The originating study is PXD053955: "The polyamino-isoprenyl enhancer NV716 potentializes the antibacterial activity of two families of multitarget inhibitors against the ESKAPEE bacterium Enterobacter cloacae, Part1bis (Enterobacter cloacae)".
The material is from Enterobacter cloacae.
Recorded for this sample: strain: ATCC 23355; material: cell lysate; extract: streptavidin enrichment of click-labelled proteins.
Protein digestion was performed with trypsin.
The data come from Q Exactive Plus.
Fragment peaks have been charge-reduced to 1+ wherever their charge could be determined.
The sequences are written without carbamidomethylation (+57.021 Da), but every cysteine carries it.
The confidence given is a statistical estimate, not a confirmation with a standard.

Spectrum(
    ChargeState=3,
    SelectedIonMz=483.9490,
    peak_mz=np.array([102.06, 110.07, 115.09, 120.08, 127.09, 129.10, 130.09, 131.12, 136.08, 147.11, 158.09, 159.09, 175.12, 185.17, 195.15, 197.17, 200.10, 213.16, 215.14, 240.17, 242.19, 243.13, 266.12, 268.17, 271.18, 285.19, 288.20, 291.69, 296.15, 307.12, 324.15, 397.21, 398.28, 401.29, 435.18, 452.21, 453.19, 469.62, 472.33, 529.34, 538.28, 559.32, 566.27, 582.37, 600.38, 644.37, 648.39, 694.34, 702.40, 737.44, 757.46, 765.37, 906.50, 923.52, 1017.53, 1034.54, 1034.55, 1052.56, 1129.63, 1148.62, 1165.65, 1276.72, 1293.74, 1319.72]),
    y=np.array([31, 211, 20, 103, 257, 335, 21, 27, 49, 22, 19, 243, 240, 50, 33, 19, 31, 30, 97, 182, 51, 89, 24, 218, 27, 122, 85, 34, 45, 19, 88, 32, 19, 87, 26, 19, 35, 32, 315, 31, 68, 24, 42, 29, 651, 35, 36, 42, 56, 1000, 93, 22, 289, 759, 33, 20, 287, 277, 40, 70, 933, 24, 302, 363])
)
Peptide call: LK[+43.0058]LEWHQALLR, fairly high
Modifications: carbamylation on K2
Formula: C67H108N20O16
Calculated mass: 1448.8252 Da
Precursor mass error: -0.0 ppm
Share of listed intensity explained: 76%
Backbone bonds with an ion: 9 of 10
Source protein: Aspartate--ammonia ligase (asnA, A0A7H8UCI1)
Residues: 274-284
Protein's organism: Enterobacter cloacae
Assignments: 175.12 is y1, 288.20 is y2, 401.29 is y3, 472.33 is y4, 600.38 is y5, 737.44 is y6, 923.52 is y7, 1052.56 is y8, 1165.65 is y9, 285.19 is b2, 398.28 is b3, 158.09 is y1-NH3, 271.18 is y2-NH3, 906.50 is y7-NH3, 1034.55 is y8-H2O, 1148.62 is y9-NH3, 1319.72 is y10-NH3, 268.17 is b2-NH3, 200.10 is QA internal, 215.14 is LE-CO internal, 243.13 is LE internal, 266.12 is HQ internal, 296.15 is WH-CO internal, 324.15 is WH internal, 435.18 is EWH-H2O internal, 452.21 is WHQ internal, 453.19 is EWH internal, 566.27 is LEWH internal, 102.06 is imm E, 110.07 is imm H, 159.09 is imm W